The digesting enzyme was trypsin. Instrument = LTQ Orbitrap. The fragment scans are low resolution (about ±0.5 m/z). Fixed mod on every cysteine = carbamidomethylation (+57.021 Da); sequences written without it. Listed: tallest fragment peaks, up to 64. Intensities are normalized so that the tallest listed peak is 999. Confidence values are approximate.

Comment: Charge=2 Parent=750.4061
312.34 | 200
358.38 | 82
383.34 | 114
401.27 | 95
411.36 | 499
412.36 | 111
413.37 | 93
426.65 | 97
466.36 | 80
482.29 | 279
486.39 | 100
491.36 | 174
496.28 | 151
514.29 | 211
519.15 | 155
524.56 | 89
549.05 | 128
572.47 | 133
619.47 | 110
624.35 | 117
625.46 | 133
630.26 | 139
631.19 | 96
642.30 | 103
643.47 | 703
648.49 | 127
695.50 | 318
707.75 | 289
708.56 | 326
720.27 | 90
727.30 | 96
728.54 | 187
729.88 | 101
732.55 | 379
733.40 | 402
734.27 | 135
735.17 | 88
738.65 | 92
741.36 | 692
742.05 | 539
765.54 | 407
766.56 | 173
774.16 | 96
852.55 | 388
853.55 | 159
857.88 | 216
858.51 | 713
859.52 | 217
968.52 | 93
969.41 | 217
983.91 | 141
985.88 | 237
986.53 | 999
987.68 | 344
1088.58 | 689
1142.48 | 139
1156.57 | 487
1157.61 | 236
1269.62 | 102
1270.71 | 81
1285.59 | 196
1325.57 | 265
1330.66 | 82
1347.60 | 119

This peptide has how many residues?
It contains 13 residues.

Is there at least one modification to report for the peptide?
The answer is yes: a heavy SILAC label on K13.

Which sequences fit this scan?
TLEGIQYDNSLLK(+6), probability 99%

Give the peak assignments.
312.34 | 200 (?)
358.38 | 82 (?)
383.34 | 114 (?)
401.27 | 95 (b4)
411.36 | 499 (?)
412.36 | 111 (?)
413.37 | 93 (?)
426.65 | 97 (?)
466.36 | 80 (y4)
482.29 | 279 (?)
486.39 | 100 (a5)
491.36 | 174 (?)
496.28 | 151 (b5-H2O)
514.29 | 211 (b5)
519.15 | 155 (?)
524.56 | 89 (?)
549.05 | 128 (?)
572.47 | 133 (?)
619.47 | 110 (?)
624.35 | 117 (b6-H2O)
625.46 | 133 (?)
630.26 | 139 (?)
631.19 | 96 (?)
642.30 | 103 (b6)
643.47 | 703 (y11^2)
648.49 | 127 (?)
695.50 | 318 (y6)
707.75 | 289 (?)
708.56 | 326 (?)
720.27 | 90 (?)
727.30 | 96 (?)
728.54 | 187 (?)
729.88 | 101 (?)
732.55 | 379 (?)
733.40 | 402 (?)
734.27 | 135 (?)
735.17 | 88 (?)
738.65 | 92 (?)
741.36 | 692 (parent-H2O^2)
742.05 | 539 (?)
765.54 | 407 (?)
766.56 | 173 (?)
774.16 | 96 (?)
852.55 | 388 (?)
853.55 | 159 (?)
857.88 | 216 (?)
858.51 | 713 (y7)
859.52 | 217 (y7 isotope)
968.52 | 93 (y8-H2O)
969.41 | 217 (?)
983.91 | 141 (?)
985.88 | 237 (?)
986.53 | 999 (y8)
987.68 | 344 (y8 isotope)
1088.58 | 689 (?)
1142.48 | 139 (?)
1156.57 | 487 (y10)
1157.61 | 236 (y10 isotope)
1269.62 | 102 (?)
1270.71 | 81 (?)
1285.59 | 196 (y11)
1325.57 | 265 (?)
1330.66 | 82 (b12-NH3)
1347.60 | 119 (b12)

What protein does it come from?
Inhibitor of nuclear factor kappa-B kinase-interacting protein (Ikbip, Q9DBZ1), residues 321 to 333.

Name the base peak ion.
The annotation at m/z 986.53 is y8, which stands for the last 8 residues (QYDNSLLK), charge 1+.

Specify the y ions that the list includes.
y4, y6, y7, y8, y10 and y11.